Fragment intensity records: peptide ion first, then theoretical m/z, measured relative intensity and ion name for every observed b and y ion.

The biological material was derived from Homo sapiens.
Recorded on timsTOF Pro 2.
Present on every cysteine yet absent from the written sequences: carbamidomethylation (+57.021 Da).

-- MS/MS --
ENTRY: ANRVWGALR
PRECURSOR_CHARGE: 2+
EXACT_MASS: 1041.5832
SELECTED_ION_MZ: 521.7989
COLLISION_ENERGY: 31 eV
MZ;intensity;Ion
288.203;190;y_2
416.262;254;y_4
441.257;397;b_4
602.341;1000;y_5
627.336;190;b_5
684.358;262;b_6
701.409;421;y_6
755.395;413;b_7
868.479;397;b_8

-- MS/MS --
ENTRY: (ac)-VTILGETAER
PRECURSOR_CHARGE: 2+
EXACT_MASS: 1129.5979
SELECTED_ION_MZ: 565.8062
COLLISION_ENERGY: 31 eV
MZ;intensity;Ion
243.134;241;b_2
304.162;325;y_2
375.199;353;y_3
476.246;1000;y_4
662.310;280;y_6
775.394;294;y_7
827.451;73;b_8
888.479;213;y_8

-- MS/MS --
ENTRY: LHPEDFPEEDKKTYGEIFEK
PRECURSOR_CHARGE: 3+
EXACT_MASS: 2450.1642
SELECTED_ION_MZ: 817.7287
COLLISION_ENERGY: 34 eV
MZ;intensity;Ion
251.150;404;b_2
621.840;1000;y_10^2
679.354;131;y_11^2
733.352;283;b_12^2
930.457;273;y_15^2
987.970;323;y_16^2
1101.018;626;y_18^2
1114.578;505;y_9

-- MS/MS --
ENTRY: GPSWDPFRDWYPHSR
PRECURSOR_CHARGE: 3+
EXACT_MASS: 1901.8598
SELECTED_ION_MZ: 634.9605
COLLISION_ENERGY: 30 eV
MZ;intensity;Ion
248.635;431;y_4^2
428.193;686;b_4
496.263;511;y_4
659.326;80;y_5
680.831;1000;y_10^2
704.309;161;b_11^2
738.344;190;y_11^2
831.384;606;y_12^2
845.405;394;y_6
874.900;204;y_13^2
923.426;182;y_14^2
943.442;73;b_8
960.432;153;y_7
1244.548;197;b_10

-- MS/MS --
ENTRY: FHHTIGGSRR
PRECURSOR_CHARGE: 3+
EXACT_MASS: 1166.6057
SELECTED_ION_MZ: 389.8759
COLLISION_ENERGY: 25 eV
MZ;intensity;Ion
285.135;398;b_2
323.193;574;y_6^2
373.717;93;y_7^2
442.246;102;y_8^2
532.295;1000;y_5
645.379;231;y_6
746.427;435;y_7
883.486;222;y_8

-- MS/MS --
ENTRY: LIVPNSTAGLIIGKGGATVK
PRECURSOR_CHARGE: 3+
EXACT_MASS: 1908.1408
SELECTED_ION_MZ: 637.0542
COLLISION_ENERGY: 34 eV
MZ;intensity;Ion
423.297;263;b_4
532.309;1000;y_6
557.353;354;y_12^2
643.396;667;y_14^2
686.912;252;y_15^2
717.425;101;y_8
743.933;990;y_16^2
792.459;737;y_17^2
830.509;101;y_9
943.594;101;y_10
1056.678;556;y_11
1113.699;121;y_12
1184.736;252;y_13
1372.816;101;y_15

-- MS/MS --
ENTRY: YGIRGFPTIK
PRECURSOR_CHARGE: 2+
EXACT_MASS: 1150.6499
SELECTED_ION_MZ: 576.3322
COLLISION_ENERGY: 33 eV
MZ;intensity;Ion
221.092;660;b_2
260.197;720;y_2
361.245;220;y_3
458.297;1000;y_4
490.277;480;b_4
547.299;940;b_5
662.387;940;y_6
694.367;1000;b_6
892.468;800;b_8
931.572;700;y_8
988.594;220;y_9
1005.552;220;b_9

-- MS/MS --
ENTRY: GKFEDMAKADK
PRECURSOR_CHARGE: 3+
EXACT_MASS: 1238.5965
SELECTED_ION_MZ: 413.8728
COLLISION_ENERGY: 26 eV
MZ;intensity;Ion
262.140;374;y_2
333.177;549;y_3
454.213;461;y_8^2
461.272;1000;y_4
462.235;517;b_4
527.747;319;y_9^2
532.309;846;y_5
577.262;439;b_5
663.349;374;y_6
778.376;527;y_7
779.339;604;b_7
907.419;220;y_8

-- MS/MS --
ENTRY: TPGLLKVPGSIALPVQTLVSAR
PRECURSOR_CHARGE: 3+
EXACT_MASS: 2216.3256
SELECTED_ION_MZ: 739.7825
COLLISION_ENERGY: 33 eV
MZ;intensity;Ion
333.188;262;y_3
369.213;169;b_4
432.257;203;y_4
485.788;342;y_9^2
532.329;595;b_11^2
542.330;211;y_10^2
567.848;1000;b_12^2
610.392;127;b_6
624.390;435;b_13^2
646.388;177;y_6
672.916;194;b_14^2
709.461;169;b_7
774.447;84;y_7
873.515;156;y_8
950.567;194;b_10
970.568;287;y_9
1010.120;97;y_20^2
1063.651;198;b_11
1083.652;51;y_10
1134.688;89;b_12
1154.689;42;y_11
1247.772;42;b_13